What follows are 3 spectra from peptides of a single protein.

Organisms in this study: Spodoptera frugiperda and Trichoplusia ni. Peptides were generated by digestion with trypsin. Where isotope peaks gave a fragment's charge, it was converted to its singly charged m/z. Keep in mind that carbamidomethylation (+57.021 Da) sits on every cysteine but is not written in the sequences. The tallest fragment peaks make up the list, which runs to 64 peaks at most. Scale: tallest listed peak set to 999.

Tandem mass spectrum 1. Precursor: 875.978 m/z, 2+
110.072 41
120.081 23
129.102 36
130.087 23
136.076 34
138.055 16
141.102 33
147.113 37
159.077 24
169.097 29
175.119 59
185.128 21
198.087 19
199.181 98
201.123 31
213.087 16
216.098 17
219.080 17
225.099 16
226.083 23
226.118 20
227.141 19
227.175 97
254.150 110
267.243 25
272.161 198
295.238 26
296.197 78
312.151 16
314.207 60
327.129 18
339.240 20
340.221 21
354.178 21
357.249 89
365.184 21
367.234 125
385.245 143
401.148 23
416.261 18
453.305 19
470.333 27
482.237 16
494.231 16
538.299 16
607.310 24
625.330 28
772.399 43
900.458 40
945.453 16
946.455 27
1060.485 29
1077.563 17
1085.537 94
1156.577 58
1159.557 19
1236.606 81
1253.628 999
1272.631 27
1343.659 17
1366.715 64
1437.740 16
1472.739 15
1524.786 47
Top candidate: ILSALPAGQQFSSLYR
Confidence in the match: 0.99
Also possible: none
Fragment ions:
1253.628  y11
272.161  internal-LSA
385.245  b4
367.234  b4-H2O
254.150  internal-LSA-H2O
199.181  a2
227.175  b2
1085.537  y9
357.249  a4
1236.606  y11-NH3
296.197  b3-H2O
1366.715  y12
314.207  b3
175.119  y1
1156.577  y10
1524.786  y14
772.399  y6
900.458  y7
136.076  Y immonium
141.102  internal-PA-CO
201.123  internal-LS
169.097  internal-PA
625.330  y5
159.077  internal-SA
120.081  F immonium
185.128  internal-AL
354.178  internal-PAGQ
226.118  internal-PAG
538.299  y4
1437.740  y13
482.237  internal-PAGQQ

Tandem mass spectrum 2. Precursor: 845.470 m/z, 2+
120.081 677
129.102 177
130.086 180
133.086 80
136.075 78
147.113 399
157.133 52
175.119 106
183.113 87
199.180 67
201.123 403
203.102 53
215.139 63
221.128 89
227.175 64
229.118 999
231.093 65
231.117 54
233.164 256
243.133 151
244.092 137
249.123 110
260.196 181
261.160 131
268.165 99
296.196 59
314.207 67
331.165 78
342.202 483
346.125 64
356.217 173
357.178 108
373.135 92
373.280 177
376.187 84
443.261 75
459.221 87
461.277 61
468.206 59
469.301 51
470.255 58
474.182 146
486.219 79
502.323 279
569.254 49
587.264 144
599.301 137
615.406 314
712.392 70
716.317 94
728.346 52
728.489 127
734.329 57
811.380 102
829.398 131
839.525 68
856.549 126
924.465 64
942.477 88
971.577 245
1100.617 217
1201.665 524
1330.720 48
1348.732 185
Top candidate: IDLFTEDQILELIK
Confidence in the match: 0.99
Also possible: none
Fragment ions:
229.118  b2
120.081  F immonium
1201.665  y10
342.202  b3
201.123  a2
147.113  y1
615.406  y5
502.323  y4
233.164  internal-LF-CO
971.577  y8
1100.617  y9
1348.732  y11
260.196  y2
130.086  y1-NH3
129.102  y1-H2O
373.280  y3
356.217  internal-ILE
243.133  internal-LE
474.182  internal-TEDQ
244.092  internal-DQ
261.160  internal-LF
728.489  y6
856.549  y7
249.123  internal-FT
357.178  internal-DQI
373.135  internal-EDQ
221.128  internal-FT-CO
376.187  internal-DLF
486.219  internal-EDQI
839.525  y7-NH3
199.180  internal-IL-CO
314.207  a3
227.175  internal-IL
346.125  internal-TED
215.139  internal-LE-CO
469.301  internal-ILEL
1330.720  y11-H2O

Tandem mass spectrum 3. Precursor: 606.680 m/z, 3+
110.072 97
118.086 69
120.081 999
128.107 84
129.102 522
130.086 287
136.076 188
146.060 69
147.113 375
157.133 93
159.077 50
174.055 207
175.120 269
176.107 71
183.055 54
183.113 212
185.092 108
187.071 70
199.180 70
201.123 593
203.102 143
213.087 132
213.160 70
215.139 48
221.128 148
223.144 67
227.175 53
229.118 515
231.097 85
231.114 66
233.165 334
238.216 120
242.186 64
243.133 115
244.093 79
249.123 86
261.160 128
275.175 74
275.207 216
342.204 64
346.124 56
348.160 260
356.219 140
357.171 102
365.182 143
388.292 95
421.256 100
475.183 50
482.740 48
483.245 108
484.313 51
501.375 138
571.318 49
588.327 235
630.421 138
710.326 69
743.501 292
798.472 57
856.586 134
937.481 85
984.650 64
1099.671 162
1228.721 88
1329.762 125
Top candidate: IDLFTEDQILELIKK
Confidence in the match: 0.99
Also possible: none
Fragment ions:
120.081  F immonium
201.123  a2
129.102  y1-H2O
229.118  b2
147.113  y1
233.165  internal-LF-CO
743.501  y6
130.086  y1-NH3
275.207  y2
1099.671  y9
221.128  internal-FT-CO
203.102  internal-TE-CO
356.219  internal-ILE
501.375  y4
630.421  y5
856.586  y7
213.087  internal-TE-H2O
261.160  internal-LF
1329.762  y11
243.133  internal-LE
388.292  y3
1228.721  y10
249.123  internal-FT
231.097  internal-TE
244.093  internal-DQ
199.180  internal-IL-CO
231.114  internal-FT-H2O
242.186  internal-IK
342.204  b3
984.650  y8
346.124  internal-TED
227.175  internal-IL
484.313  y8-NH3 2+
215.139  internal-LE-CO

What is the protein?
Uncharacterized protein LOC118279006 (LOC118279006, A0A9R0F3W3, Spodoptera frugiperda).